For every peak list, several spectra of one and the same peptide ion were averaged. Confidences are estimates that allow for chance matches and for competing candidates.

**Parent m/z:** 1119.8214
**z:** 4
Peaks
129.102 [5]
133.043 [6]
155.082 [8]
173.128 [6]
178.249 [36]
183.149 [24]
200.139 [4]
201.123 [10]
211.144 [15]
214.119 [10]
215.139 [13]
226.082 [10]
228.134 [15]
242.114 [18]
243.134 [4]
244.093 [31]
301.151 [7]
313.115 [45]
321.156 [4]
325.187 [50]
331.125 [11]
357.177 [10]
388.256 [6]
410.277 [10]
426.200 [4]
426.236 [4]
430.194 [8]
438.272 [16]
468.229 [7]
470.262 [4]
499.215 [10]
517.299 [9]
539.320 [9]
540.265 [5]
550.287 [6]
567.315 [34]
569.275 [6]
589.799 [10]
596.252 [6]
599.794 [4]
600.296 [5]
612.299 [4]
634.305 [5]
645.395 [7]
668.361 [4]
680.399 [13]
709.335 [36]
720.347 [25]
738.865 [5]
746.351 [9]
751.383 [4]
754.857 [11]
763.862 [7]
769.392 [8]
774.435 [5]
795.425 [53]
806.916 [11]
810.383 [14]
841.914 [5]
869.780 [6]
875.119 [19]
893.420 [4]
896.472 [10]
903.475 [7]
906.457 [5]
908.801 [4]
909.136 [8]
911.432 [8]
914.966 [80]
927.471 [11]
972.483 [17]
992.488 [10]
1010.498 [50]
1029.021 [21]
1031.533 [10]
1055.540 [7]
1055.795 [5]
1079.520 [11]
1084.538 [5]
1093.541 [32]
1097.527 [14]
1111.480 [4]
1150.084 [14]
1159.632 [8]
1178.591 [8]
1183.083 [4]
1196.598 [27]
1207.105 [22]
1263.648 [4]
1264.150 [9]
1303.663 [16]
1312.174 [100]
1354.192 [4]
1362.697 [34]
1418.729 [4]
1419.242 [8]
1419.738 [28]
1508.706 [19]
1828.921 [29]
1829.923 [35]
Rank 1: GPSPPC(+57.02)ITTVSVNESLLTPLNLEIDPNAQC(+57.02)VKQEEKEQIK
Match probability: 98%
Alternative assignments: none
Modifications: carbamidomethylation on C6 and carbamidomethylation on C30; Calculated mass: 4475.2564 Da; Backbone bonds with an ion: 27 of 39; Order not fixed by the main ion series: G1-P2, P4-C6, N13-L16, P26-Q29, C30-V31, Q38-K40
Peaks accounted for: 1312.174 = y22²⁺ | 914.966 = y15²⁺ | 1010.498 = b10 | 325.187 = internal PLN | 313.115 = internal NES-H2O | 709.335 = b7 | 1829.923 = y15 13C | 567.315 = internal PLNLE | 1362.697 = y23²⁺ | 1093.541 = y18²⁺ | 244.093 = internal NE | 1828.921 = y15 | 1196.598 = b12 | 183.149 = internal PL-CO | 1207.105 = y20²⁺ | 1029.021 = y17²⁺ | 1508.706 = b15-H2O | 875.119 = y22³⁺ | 242.114 = b3 | 972.483 = y16²⁺ | 438.272 = internal PLNL | 1303.663 = y22-NH3²⁺ | 211.144 = internal PL | 228.134 = internal LN | 1150.084 = y19²⁺ | 810.383 = b8 | 1097.527 = b11 | 215.139 = internal IT | 680.399 = internal PLNLEI | 1079.520 = b11-H2O | 331.125 = internal NES | 214.119 = a3 | 992.488 = b10-H2O | 226.082 = internal NE-H2O | 1031.533 = y8 | 201.123 = internal TV | 357.177 = internal NLE | 1264.150 = y21²⁺ 13C | 517.299 = y4 | 909.136 = y23³⁺ 13C | 911.432 = b9 | 155.082 = b2 | 1419.242 = y24²⁺ | 1178.591 = b12-H2O | 1159.632 = y9 | 430.194 = internal SVNE | 468.229 = internal PPC(+57.02)I | 301.151 = internal SVN | 645.395 = y5 | 903.475 = y7 | 388.256 = y3 | 173.128 = internal TV-CO | 569.275 = internal PPC(+57.02)IT | 596.252 = b6 | 133.043 = imm(C(cam)) | 1084.538 = y18-H2O²⁺ | 129.102 = y1-H2O | 906.457 = y15-NH3²⁺ | 774.435 = y6 | 1263.648 = y21²⁺ | 426.236 = internal TPLN | 893.420 = b9-H2O | 1354.192 = y23-NH3²⁺ | 321.156 = b4-H2O | 470.262 = internal LNLE | 243.134 = internal LE | 200.139 = internal LN-CO | 1418.729 = y11 | 908.801 = y23³⁺

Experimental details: The sample derives from Homo sapiens. Fragmentation mode: HCD.